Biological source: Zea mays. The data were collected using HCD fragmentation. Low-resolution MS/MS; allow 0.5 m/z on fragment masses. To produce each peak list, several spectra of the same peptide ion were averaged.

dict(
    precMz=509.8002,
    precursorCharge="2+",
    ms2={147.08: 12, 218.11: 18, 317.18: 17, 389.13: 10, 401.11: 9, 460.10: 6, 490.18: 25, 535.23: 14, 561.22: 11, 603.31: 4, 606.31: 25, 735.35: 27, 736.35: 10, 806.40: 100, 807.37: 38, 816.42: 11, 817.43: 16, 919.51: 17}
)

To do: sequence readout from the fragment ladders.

The neutral mass is 1017.586 Da for the 2+ precursor at m/z 509.8002.

y series (read from the C-terminus; start 19.018, water plus a proton):
y1 147.08: +128.06 = K/Q
y2 218.11: +71.03 = A
y3 317.18: +99.07 = V
y5 535.23: +218.05 = a gap that fits A + F, or A + M(+15.99), or C + D, or M + S (order open)
y6 606.31: +71.08 = A
y7 735.35: +129.04 = E
y8 806.40: +71.05 = A
y9 919.51: +113.11 = L/I
Step from the last y ion to MH+: 99.08 = V

These steps get as far as VLAEA<218.05>VA(K/Q), leaving the gaps open. L = Leu or Ile.

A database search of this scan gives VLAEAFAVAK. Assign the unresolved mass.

- FA: calculated 218.106, observed 218.05
Whole peptide: calculated 1017.586 Da, measured 1017.586.

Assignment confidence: near certain, 99%
Peak assignments: 806.40 y(8) | 807.37 y(8) M+1 | 735.35 y(7) | 606.31 y(6) | 218.11 y(2) | 317.18 y(3) | 919.51 y(9) | 535.23 y(5) | 147.08 y(1) | 736.35 y(7) M+1 | 460.10 y(9) 2+ | 603.31 a(6)